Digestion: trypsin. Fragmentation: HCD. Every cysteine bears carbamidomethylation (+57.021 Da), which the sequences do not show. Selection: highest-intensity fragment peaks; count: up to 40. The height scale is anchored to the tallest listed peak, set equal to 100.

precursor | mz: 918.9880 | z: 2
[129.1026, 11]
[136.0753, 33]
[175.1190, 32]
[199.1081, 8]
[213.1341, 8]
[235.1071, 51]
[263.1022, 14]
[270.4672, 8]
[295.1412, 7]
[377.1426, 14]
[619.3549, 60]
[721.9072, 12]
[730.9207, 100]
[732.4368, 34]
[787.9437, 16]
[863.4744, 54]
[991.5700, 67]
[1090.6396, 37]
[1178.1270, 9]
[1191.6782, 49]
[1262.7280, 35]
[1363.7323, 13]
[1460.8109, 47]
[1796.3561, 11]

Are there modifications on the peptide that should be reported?
No modifications to list.

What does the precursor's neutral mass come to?
1835.961 Da, from (m/z − 1.00728) × 2.

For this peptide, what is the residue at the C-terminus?
It is arginine (R).

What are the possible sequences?
DFNPTATVKMLPTFVR
Match confidence: 0.99
Other contenders: none close

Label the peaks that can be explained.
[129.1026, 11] ?
[136.0753, 33] ?
[175.1190, 32] y1
[199.1081, 8] PT internal
[213.1341, 8] ?
[235.1071, 51] a2
[263.1022, 14] b2
[270.4672, 8] ?
[295.1412, 7] ?
[377.1426, 14] b3
[619.3549, 60] y5
[721.9072, 12] y13-H2O^2
[730.9207, 100] y13^2
[732.4368, 34] y6
[787.9437, 16] y14^2
[863.4744, 54] y7
[991.5700, 67] y8
[1090.6396, 37] y9
[1178.1270, 9] ?
[1191.6782, 49] y10
[1262.7280, 35] y11
[1363.7323, 13] ?
[1460.8109, 47] y13
[1796.3561, 11] ?